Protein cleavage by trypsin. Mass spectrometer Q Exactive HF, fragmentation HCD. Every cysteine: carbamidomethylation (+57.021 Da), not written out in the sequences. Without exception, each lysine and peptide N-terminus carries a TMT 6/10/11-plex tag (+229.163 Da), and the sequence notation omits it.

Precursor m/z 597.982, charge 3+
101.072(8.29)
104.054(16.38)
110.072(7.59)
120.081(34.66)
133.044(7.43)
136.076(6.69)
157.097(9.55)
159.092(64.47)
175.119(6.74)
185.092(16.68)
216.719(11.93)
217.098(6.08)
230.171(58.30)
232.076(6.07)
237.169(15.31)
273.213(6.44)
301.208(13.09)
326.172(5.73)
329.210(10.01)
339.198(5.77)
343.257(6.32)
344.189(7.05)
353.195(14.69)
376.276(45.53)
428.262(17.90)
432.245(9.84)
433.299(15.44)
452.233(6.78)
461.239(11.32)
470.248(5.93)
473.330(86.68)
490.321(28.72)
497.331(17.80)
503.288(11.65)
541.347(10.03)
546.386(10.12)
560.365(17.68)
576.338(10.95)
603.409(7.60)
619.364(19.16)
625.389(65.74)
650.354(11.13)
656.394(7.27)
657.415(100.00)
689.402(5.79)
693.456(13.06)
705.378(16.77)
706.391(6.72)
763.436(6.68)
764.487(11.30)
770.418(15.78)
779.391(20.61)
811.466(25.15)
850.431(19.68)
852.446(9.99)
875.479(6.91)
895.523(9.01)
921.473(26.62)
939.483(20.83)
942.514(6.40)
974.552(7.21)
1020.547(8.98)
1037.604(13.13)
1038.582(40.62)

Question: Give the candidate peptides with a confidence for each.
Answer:
* GPIQWMACENK [0.99]

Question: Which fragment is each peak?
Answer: 376.276 (y1), 490.321 (y2), 619.364 (y3), 779.391 (y4), 850.431 (y5), 497.331 (b3), 625.389 (b4), 811.466 (b5), 942.514 (b6), 101.072 (imm(Q)), 104.054 (imm(M)), 133.044 (imm(C(cam))), 159.092 (imm(W)), 230.171 (intact tag)
Another precursor seems to contribute: IM[Oxidation]NTFSVVPSPK, charge 3, m/z 598.68; its peaks: 473.330 (y2), 560.365 (y3), 657.415 (y4), 705.378 (b4), 852.446 (b5), 939.483 (b6)